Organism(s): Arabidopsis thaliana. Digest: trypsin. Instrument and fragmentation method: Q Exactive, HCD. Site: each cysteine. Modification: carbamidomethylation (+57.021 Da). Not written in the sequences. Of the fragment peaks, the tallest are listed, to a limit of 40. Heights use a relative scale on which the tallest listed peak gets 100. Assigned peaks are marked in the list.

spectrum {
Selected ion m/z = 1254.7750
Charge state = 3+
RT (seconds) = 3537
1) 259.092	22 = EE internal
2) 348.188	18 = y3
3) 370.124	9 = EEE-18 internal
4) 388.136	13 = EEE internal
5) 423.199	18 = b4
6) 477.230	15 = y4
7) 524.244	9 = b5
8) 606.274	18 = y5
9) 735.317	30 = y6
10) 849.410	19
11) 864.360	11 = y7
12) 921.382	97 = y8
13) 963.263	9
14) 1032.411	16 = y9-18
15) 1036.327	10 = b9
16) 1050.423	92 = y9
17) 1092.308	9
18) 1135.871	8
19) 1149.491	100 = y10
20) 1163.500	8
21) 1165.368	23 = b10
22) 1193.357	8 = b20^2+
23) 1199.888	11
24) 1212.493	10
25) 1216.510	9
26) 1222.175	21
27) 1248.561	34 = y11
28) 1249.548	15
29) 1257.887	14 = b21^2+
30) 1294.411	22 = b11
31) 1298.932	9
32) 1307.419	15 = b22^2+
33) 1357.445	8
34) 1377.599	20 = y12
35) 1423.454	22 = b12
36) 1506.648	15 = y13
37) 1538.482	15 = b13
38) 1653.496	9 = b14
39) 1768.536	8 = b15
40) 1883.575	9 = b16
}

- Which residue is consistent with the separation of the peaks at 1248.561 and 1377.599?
  It works out to 129.038, which fits glutamate (E) (residue mass 129.043).

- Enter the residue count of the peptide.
  32 residues in total.

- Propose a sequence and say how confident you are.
  HADVTS(ph)DDDEEEDDDDDEEEEVVEGEEEENSK, 0.95